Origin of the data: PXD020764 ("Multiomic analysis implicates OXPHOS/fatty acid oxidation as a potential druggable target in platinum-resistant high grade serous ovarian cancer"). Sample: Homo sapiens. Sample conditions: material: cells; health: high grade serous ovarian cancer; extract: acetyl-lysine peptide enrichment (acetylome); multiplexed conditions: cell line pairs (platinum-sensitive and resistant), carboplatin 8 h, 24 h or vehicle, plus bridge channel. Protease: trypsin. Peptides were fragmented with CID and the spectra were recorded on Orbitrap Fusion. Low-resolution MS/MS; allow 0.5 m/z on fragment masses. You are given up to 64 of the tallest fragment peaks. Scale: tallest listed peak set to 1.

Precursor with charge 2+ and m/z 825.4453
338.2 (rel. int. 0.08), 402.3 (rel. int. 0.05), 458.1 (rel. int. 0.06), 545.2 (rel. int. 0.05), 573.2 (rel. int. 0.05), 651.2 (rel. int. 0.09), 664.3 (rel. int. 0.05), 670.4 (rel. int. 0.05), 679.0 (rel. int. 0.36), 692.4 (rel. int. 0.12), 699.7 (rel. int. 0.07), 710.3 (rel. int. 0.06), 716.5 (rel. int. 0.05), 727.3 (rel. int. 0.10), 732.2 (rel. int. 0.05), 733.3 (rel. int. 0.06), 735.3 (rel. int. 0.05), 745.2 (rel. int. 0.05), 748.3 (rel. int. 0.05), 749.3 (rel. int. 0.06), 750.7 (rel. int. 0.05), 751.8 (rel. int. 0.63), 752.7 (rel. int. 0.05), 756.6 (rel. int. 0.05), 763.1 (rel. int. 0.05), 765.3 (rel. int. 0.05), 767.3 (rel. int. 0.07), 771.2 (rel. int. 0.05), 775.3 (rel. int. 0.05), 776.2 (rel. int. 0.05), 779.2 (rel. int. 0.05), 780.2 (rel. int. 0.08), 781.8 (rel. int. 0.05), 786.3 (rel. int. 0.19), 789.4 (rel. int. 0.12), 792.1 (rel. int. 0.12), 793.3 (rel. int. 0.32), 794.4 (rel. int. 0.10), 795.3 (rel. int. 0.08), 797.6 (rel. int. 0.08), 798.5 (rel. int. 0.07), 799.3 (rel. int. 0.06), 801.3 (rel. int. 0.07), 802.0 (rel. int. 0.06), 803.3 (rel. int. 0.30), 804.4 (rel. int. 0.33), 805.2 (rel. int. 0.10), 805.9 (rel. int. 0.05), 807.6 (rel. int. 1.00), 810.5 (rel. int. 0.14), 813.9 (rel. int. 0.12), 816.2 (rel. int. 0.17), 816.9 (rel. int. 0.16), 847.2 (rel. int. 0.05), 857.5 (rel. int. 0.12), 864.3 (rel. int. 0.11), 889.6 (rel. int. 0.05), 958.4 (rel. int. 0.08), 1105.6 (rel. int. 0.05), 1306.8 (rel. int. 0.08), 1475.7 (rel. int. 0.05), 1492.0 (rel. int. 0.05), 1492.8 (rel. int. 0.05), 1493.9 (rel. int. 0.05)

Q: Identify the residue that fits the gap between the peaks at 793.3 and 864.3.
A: The interval measures 71.0 and matches alanine (A), residue mass 71.0.

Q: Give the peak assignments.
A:
y3 +GK[+42.0106]R: 402.3
y7: 786.3
y8 +A: 857.5
y9 +T: 958.4
y10 +F: 1105.6
y12 +NS: 1306.8
b2 +[+229.1629]-NN: 458.1
b3 +S: 545.2
b4 +F: 692.4
b5 +T: 793.3
b6 +A: 864.3
b12: 1475.7
b5-H2O: 775.3
a4: 664.3
a5: 765.3
prec-H2O++: 816.2
b5 isotope: 794.4

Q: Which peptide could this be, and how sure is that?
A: [+229.1629]-NNSFTAPSTVGK[+42.0106]R
Confidence: 99%